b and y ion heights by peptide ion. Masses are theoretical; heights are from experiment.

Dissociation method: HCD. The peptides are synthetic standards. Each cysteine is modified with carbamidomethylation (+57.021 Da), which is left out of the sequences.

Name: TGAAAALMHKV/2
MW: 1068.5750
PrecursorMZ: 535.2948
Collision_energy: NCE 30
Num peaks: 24
118.086 4 y1
159.076 75 b2
230.114 100 b3
246.181 27 y2
301.151 43 b4
349.705 2 y6 2+
372.188 26 b5
383.240 36 y3
385.223 11 y7 2+
420.742 26 y8 2+
443.225 15 b6
456.260 37 y9 2+
476.755 7 b10 2+
484.771 32 y10 2+
514.281 27 y4
556.309 6 b7
627.365 32 y5
687.349 3 b8
698.402 65 y6
769.439 84 y7
824.408 7 b9
840.476 60 y8
911.513 20 y9
968.535 9 y10

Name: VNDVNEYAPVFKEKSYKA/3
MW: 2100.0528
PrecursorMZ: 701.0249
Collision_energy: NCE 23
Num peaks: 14
214.119 35 b2
218.150 2 y2
329.146 55 b3
428.214 18 b4
542.257 2 b5
598.837 18 y10 2+
634.356 18 y11 2+
715.888 38 y12 2+
780.409 22 y13 2+
837.430 100 y14 2+
886.965 27 y15 2+
944.478 67 y16 2+
1001.499 32 y17 2+
1196.667 5 y10

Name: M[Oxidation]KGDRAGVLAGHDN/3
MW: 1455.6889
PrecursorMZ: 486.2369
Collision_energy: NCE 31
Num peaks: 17
133.061 7 y1
248.088 22 y2
276.138 5 b2
313.648 7 y6 2+
385.147 12 y3
416.211 10 b8 2+
442.168 7 y4
472.753 10 b9 2+
505.262 12 y10 2+
508.271 12 b10 2+
513.205 20 y5
536.782 29 b11 2+
591.286 100 y12 2+
605.311 15 b12 2+
626.289 15 y6
655.334 24 y13 2+
831.414 7 b8

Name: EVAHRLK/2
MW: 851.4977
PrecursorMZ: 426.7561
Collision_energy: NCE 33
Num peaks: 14
147.113 20 y1
229.118 9 b2
260.197 5 y2
277.182 29 y4 2+
297.161 4 b5 2+
312.701 37 y5 2+
353.703 14 b6 2+
362.235 8 y6 2+
416.298 24 y3
553.357 39 y4
593.315 5 b5
624.394 100 y5
706.399 7 b6
723.462 7 y6

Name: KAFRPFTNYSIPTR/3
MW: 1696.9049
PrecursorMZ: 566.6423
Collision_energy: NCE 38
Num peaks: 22
175.119 55 y1
187.113 8 y3 2+
200.139 5 b2
276.167 8 y2
373.219 100 y3
374.219 19 b6 2+
424.742 2 b7 2+
481.764 6 b8 2+
486.303 27 y4
503.309 7 b4
573.336 70 y5
598.309 7 y10 2+
676.359 7 y11 2+
736.399 25 y6
749.894 31 y12 2+
785.412 82 y13 2+
848.478 3 b7
850.442 16 y7
951.489 8 y8
962.521 16 b8
1098.558 3 y9
1195.611 26 y10

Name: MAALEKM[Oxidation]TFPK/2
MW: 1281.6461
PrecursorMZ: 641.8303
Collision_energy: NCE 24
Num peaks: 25
147.113 4 y1
203.085 26 b2
244.166 100 y2
274.122 49 b3
387.206 11 b4
391.234 9 y3
446.717 1 b8 2+
448.731 1 y7 2+
492.282 5 y4
505.273 21 y8 2+
516.249 11 b5
520.251 2 b9 2+
540.792 77 y9 2+
568.778 3 b10 2+
576.310 40 y10 2+
639.317 14 y5
644.344 4 b6
767.412 29 y6
791.379 3 b7
892.427 6 b8
896.455 40 y7
1009.539 17 y8
1039.495 49 b9
1080.576 19 y9
1151.613 8 y10

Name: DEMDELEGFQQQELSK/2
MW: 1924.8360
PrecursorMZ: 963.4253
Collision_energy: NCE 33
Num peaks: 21
147.113 12 y1
234.145 31 y2
245.077 100 b2
347.229 16 y3
376.117 35 b3
476.271 17 y4
491.144 24 b4
604.330 17 y5
620.187 19 b5
732.389 42 y6
733.271 8 b6
860.447 19 y7
862.313 3 b7
919.335 1 b8
1007.516 13 y8
1064.537 70 y9
1066.403 1 b9
1193.580 44 y10
1306.664 20 y11
1435.706 8 y12
1550.733 7 y13

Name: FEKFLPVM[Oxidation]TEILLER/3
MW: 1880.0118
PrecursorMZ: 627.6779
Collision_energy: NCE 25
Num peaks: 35
175.119 11 y1
265.668 2 y4 2+
277.118 19 b2
304.162 17 y2
322.211 3 y5 2+
381.713 36 b6 2+
405.213 8 b3
417.246 62 y3
431.247 14 b7 2+
437.256 6 y7 2+
504.765 30 b8 2+
510.773 19 y8 2+
530.330 78 y4
552.282 10 b4
555.289 8 b9 2+
560.308 2 y9 2+
608.834 66 y10 2+
619.810 15 b10 2+
643.414 100 y5
665.366 80 b5
676.352 5 b11 2+
732.894 2 b12 2+
762.419 4 b6
772.456 36 y6
802.958 18 y13 2+
861.487 40 b7
867.479 4 y14 2+
873.504 96 y7
1008.522 8 b8
1020.539 26 y8
1109.570 2 b9
1119.608 2 y9
1216.661 2 y10
1238.613 6 b10
1351.697 2 b11